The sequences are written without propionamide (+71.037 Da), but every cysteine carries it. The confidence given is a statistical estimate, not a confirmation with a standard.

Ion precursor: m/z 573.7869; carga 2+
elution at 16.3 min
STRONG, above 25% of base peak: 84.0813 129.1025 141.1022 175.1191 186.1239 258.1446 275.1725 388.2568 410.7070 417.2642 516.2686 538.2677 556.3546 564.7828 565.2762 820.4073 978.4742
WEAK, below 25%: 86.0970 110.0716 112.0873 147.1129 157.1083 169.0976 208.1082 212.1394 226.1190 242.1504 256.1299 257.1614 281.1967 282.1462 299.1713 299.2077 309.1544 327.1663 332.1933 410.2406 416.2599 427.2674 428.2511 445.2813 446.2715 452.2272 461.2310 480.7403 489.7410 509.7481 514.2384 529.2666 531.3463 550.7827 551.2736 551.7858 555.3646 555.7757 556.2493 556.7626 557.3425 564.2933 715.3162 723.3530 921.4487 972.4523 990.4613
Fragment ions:
mz,ion
175.1191,y1 +R
990.4613,y7
715.3162,b5
972.4523,b7 +KE
157.1083,y1-18
564.7828,precursor-18^2
565.2762,precursor-17^2
84.0813,Imm-K-17
110.0716,Imm-H
112.0873,Imm-R-17
Top candidate: RYHEEKER [fairly confident]
Molecular formula: C48H75N17O16
Calculated monoisotopic mass: 1145.5578 Da
Mass error: +1.3 ppm
Cleavages seen: 3 of 7
From protein: Splicing factor 3A subunit 3 (SF3A3, Q12874)
Residues: 10-17
Species: Homo sapiens
Observed mass: 1145.559 Da

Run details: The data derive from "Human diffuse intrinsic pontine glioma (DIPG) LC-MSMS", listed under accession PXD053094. Species sampled: Homo sapiens. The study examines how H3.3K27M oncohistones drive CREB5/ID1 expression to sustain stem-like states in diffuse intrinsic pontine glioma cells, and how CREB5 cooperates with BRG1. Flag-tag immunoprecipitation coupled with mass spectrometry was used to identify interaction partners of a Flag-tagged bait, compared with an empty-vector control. Recorded for this sample: material: anti-Flag immunoprecipitate from whole-cell lysate; extract: Flag affinity pull-down, SDS-PAGE gel bands. Peptides were produced with trypsin as the protease. Instrument: Q Exactive HF, HCD.